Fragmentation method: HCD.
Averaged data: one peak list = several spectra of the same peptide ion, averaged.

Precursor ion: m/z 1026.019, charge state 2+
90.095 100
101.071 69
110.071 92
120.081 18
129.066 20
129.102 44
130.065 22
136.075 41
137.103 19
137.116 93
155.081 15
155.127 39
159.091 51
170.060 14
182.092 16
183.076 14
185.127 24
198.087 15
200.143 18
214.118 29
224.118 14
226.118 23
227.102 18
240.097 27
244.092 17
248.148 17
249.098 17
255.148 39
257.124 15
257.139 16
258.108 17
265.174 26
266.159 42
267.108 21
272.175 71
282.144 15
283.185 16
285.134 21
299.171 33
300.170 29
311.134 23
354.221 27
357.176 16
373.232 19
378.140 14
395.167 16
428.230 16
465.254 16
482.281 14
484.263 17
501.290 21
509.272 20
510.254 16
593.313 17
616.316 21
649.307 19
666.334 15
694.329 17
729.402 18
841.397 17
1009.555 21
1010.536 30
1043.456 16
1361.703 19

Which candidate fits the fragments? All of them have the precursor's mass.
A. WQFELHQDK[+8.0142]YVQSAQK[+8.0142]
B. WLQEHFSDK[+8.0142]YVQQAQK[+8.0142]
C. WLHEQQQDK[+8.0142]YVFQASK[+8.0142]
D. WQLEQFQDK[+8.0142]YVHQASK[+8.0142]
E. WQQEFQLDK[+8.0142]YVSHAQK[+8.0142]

Which one? B, WLQEHFSDK[+8.0142]YVQQAQK[+8.0142]. Matched fragment ions of the b and y series: 5 for A, 9 for B, 3 for C, 2 for D and 3 for E.

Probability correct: 99%
Assignments: 101.07: imm Q; 110.07: imm H; 120.08: imm F; 136.08: imm Y; 137.12: y1-18; 155.13: y1; 159.09: imm W; 265.17: y2-18; 266.16: y2-17; 272.18: a2; 283.19: y2; 300.17: b2; 354.22: y3; 395.17: int(QEH); 428.23: b3; 465.25: y4-17; 482.28: y4; 593.31: y5-17; 666.33: a5; 694.33: b5; 841.40: b6; 1043.46: b8